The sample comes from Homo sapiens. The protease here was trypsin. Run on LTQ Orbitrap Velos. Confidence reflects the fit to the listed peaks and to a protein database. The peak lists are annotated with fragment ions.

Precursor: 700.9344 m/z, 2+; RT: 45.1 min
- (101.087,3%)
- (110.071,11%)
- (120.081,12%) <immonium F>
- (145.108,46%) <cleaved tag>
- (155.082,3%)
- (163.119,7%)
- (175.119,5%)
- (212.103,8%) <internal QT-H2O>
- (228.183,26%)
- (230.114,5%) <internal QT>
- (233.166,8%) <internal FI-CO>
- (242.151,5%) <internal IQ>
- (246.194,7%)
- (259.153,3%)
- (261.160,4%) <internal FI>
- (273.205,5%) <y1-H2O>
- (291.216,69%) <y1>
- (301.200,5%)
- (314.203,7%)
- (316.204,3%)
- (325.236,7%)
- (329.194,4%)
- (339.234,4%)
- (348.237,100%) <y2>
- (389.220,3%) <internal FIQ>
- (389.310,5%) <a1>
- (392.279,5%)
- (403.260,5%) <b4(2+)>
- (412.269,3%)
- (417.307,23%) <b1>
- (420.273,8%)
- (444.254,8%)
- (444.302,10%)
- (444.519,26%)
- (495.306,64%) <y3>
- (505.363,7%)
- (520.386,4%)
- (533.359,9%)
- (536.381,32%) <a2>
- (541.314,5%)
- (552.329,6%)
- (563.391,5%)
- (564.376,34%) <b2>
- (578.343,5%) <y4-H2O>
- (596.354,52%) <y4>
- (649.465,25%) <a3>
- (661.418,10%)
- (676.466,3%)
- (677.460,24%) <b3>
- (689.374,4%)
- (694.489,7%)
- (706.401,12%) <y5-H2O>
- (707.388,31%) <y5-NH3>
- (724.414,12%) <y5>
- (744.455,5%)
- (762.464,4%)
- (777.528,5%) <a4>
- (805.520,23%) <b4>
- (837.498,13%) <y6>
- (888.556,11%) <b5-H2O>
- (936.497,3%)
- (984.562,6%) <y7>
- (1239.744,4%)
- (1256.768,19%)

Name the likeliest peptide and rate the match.
(itraq4)-K(itraq4)FIQTFGK(itraq4)
Reliability: 0.99

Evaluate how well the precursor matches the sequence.
A theoretical m/z of 700.9349 puts the error at -0.7 ppm.

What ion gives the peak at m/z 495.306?
Identity of m/z 495.306: y3 - the last 3 residues (FGK), charge 1+.